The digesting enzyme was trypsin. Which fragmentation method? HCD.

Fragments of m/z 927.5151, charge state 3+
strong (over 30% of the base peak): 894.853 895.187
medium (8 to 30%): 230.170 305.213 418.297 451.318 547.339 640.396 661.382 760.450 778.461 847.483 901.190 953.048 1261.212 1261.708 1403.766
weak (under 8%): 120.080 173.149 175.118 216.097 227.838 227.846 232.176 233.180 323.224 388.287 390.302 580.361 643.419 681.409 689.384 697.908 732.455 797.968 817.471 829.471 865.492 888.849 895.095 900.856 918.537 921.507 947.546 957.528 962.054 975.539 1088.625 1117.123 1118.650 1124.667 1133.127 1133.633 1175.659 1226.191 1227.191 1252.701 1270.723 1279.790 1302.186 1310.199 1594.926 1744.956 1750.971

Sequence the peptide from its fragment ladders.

Precursor at m/z 927.5151 and 3+, hence neutral mass 2779.523 Da.

y series read C-terminus first; origin at water plus a proton (19.018):
y1 451.318: +432.300 = K(+304.21)
y2 580.361: +129.043 = E
y3 681.409: +101.048 = T
y4 778.461: +97.052 = P
Going from the last y ion to the whole peptide (MH+): 2002.07 = a gap of unknown composition

b ions read from the N-terminal end; the starting point is a proton (1.007):
b1 418.297: +417.290 = L/I with the terminal +304.21
b2 547.339: +129.042 = E
b3 661.382: +114.043 = N
b4 760.450: +99.068 = V
b5 847.483: +87.033 = S
b6 975.539: +128.056 = Q
b7 1088.625: +113.086 = L/I
b8 1175.659: +87.034 = S
b10 1403.766: +228.107 = a gap that may be D + L/I, or E + V, or M + P (this step gives no order)

Between the cleavages of b 1403.766 and y 778.461, by the precursor mass: 599.31 = a gap of unknown composition

Putting the steps together: [TMTpro]-LENVSQLS[gap 228.107][gap 599.31]PTEK[TMTpro]. This is not a full sequence. I and L are not distinguished.

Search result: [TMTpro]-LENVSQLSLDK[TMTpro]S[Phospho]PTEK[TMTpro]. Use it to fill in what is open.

LD accounts for the 228.107 gap (calc. 228.111).
K[TMTpro]S[Phospho] accounts for the 599.31 gap (calc. 599.300).
Whole peptide: calculated 2779.519 Da, measured 2779.523.

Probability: 99%
Assignments:
451.318: y1
580.361: y2
681.409: y3
778.461: y4
689.384: y6^2
418.297: b1
547.339: b2
661.382: b3
760.450: b4
847.483: b5
975.539: b6
1088.625: b7
1175.659: b8
1403.766: b10
918.537: b11^2
1279.790: y6-H3PO4
640.396: y6-H3PO4^2
697.908: y7-H3PO4^2
1594.926: y9-H3PO4
797.968: y9-H3PO4^2
962.054: y12-H3PO4^2
1133.127: y15-H3PO4^2
829.471: b5-H2O
957.528: b6-H2O
1270.723: b9-H2O
953.048: b12-H3PO4^2
390.302: a1
732.455: a4
947.546: a6
894.853: precursor-H3PO4^3
921.507: precursor-H2O^3
216.097: int. SQ
305.213: intact tag
895.187: precursor-H3PO4^3 13C
1133.633: y15-H3PO4^2 13C